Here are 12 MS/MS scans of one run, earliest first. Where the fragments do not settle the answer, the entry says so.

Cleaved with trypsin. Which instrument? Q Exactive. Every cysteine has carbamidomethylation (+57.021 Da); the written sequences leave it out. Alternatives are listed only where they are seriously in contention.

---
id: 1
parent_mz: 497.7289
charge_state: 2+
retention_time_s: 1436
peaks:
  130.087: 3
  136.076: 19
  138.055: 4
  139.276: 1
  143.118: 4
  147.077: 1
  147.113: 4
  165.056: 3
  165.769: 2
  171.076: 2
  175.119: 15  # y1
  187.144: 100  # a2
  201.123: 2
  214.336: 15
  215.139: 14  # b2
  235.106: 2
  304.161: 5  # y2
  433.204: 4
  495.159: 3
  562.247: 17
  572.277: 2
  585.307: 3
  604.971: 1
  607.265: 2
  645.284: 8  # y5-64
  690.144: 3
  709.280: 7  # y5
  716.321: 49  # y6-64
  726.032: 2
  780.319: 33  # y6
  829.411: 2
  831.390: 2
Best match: TLAM[+15.9949]EEER [99%]

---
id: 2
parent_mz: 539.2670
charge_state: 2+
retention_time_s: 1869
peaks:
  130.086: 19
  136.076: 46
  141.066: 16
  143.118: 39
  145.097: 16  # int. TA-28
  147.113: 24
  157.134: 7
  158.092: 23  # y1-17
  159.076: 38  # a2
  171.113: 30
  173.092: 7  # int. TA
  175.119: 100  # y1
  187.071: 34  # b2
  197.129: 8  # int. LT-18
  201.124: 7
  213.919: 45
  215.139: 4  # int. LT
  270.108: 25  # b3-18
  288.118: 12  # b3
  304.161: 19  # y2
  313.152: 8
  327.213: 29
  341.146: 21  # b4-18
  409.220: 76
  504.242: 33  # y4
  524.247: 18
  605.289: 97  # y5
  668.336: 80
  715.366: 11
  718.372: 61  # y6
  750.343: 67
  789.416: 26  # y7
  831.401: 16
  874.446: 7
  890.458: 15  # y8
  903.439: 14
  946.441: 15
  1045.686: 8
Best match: GETALTAEER with an M+1 precursor [99%]

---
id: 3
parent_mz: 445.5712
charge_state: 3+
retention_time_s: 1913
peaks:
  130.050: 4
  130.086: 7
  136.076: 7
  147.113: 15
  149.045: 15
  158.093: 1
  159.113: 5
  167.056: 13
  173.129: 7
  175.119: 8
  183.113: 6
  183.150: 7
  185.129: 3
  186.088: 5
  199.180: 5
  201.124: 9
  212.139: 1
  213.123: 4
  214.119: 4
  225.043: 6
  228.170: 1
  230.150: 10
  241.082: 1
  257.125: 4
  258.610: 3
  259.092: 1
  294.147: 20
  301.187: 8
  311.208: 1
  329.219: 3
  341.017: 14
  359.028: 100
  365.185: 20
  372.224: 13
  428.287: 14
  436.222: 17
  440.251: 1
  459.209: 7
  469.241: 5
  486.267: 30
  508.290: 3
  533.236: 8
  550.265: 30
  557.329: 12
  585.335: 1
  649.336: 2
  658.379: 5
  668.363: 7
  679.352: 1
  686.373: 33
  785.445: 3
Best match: not identified

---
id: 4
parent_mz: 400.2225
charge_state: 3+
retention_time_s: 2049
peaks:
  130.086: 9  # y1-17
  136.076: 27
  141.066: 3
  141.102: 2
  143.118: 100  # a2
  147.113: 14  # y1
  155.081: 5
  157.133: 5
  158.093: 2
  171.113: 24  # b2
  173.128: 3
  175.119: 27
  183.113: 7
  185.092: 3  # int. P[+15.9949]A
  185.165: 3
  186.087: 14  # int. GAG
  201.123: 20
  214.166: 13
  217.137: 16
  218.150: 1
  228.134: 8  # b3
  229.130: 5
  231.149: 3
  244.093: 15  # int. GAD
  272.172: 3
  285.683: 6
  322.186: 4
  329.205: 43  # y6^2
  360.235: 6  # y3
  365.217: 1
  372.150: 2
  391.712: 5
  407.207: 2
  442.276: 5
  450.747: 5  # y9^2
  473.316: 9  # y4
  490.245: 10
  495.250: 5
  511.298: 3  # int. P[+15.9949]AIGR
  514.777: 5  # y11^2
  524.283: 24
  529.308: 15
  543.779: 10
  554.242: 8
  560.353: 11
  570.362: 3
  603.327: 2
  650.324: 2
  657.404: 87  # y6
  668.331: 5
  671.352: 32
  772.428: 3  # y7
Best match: GLGAGADP[+15.9949]AIGRK [60%] / something else [40%]

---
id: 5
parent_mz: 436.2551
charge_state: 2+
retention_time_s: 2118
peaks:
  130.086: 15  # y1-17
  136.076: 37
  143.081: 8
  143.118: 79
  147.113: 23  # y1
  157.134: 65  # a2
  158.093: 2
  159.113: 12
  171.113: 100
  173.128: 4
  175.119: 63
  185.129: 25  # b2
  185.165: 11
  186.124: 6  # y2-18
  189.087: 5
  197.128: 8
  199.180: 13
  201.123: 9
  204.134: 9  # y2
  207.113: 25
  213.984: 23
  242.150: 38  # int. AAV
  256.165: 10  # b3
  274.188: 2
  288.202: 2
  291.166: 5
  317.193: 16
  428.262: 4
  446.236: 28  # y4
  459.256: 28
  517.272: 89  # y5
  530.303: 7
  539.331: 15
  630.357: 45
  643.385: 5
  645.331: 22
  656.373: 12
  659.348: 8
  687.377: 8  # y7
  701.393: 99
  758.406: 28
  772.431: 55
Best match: IAAVANQGK [90%]

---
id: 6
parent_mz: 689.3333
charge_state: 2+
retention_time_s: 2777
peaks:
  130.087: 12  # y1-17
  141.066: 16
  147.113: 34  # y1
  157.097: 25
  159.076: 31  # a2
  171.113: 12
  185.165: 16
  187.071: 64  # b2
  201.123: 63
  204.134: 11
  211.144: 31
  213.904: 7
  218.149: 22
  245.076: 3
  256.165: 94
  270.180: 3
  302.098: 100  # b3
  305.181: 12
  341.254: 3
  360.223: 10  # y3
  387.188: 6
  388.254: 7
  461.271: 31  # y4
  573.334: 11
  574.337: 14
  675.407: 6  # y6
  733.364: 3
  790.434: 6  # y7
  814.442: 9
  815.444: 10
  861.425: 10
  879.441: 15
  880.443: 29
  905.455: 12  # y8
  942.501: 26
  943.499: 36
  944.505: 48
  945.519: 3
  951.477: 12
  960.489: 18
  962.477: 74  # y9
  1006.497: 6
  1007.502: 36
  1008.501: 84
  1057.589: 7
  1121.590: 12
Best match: GEDIGDDTITNVK with an M+1 precursor [99%]

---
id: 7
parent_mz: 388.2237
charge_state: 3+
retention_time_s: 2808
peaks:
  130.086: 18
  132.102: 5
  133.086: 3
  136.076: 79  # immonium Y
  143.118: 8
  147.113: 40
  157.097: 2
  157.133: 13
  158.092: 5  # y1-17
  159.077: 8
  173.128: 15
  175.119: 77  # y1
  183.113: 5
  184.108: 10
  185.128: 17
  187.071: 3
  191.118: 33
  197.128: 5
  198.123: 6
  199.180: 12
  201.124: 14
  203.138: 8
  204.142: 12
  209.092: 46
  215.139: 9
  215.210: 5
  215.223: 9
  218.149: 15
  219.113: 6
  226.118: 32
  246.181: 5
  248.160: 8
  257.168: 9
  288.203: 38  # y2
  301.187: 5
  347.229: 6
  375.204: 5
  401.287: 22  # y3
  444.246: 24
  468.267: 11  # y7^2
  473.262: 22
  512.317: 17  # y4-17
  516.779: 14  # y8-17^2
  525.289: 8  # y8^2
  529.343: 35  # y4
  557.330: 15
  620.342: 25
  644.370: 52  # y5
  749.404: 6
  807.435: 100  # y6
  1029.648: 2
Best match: INKYN[+0.9840]QLLR [98%]

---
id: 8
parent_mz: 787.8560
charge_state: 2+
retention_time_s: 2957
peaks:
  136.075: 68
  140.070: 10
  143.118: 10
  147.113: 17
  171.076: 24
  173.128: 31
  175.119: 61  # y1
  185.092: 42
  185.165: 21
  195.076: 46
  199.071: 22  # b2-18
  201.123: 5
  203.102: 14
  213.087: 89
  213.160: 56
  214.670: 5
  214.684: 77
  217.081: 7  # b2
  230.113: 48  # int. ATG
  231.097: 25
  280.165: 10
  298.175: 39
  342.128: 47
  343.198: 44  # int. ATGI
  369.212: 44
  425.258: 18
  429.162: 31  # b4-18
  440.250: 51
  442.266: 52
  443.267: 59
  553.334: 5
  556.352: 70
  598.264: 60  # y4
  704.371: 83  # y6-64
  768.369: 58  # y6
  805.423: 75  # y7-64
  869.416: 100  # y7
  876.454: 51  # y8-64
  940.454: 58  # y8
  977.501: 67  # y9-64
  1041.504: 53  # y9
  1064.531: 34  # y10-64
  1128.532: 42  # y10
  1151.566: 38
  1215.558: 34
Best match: DTQ[+0.9840]TSTATGIEM[+15.9949]FR [90%]

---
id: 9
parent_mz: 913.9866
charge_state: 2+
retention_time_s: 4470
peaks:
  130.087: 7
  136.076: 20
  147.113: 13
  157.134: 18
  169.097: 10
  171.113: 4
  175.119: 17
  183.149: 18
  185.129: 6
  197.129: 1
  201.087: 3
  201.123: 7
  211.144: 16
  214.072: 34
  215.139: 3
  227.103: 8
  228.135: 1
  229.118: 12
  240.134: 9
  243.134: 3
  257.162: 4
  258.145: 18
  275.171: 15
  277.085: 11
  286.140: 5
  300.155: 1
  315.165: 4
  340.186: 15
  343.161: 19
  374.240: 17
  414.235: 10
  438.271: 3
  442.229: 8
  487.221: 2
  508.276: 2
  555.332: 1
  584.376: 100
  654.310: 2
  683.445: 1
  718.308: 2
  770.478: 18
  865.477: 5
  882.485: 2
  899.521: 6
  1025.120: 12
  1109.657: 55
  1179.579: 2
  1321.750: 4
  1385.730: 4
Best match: no reliable match

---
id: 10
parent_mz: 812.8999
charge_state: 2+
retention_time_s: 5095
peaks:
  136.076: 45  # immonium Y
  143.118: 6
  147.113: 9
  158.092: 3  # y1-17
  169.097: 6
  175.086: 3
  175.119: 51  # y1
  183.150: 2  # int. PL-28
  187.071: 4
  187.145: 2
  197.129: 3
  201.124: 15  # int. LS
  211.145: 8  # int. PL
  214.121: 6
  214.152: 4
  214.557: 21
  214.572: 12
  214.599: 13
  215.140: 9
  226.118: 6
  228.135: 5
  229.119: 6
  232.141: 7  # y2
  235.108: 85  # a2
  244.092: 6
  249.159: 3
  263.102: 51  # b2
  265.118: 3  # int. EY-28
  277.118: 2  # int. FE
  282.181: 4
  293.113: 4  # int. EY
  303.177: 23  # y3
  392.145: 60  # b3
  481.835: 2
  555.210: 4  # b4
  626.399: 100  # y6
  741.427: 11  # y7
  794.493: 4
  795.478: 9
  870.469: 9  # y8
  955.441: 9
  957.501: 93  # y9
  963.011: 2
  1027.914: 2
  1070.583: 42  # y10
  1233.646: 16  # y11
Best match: N[+0.9840]FEYLSEDPLLAGR [98%]

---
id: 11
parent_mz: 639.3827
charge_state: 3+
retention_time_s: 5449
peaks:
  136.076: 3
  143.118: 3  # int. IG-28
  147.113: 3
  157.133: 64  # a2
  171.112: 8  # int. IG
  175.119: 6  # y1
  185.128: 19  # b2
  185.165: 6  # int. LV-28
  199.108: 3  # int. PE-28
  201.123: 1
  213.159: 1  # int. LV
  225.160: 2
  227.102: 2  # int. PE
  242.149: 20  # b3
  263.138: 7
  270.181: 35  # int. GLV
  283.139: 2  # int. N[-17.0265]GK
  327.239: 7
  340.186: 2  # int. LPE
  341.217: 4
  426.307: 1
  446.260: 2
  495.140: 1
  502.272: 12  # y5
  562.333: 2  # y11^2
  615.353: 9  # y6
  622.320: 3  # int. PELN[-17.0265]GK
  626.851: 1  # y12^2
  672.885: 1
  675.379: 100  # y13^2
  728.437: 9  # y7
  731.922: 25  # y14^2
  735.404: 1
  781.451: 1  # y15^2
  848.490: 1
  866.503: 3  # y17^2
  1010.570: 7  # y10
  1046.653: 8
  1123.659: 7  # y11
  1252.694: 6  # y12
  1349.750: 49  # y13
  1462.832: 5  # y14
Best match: AIGLVLPELN[-17.0265]GKLIGAAQR [70%] / something else [30%]

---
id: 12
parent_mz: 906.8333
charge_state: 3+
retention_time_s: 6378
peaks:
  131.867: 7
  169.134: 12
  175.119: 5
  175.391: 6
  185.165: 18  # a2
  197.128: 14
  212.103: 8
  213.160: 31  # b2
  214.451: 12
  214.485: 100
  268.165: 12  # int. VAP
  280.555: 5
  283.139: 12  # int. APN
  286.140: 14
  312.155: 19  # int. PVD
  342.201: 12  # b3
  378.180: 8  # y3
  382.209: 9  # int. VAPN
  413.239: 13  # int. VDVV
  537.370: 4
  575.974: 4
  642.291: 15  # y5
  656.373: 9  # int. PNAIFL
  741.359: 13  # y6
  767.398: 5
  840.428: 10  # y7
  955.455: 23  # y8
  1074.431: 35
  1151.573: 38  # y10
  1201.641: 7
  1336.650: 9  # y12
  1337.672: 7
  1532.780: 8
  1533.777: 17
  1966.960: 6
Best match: LVEVAPNAIFLLVANPVDVVTYCAK with an M+3 precursor [80%] / LVEVAPN[+0.9840]AIFLLVANPVDVVTYCAK with an M+2 precursor [10%]
The extra dalton could be deamidation or an isotope peak.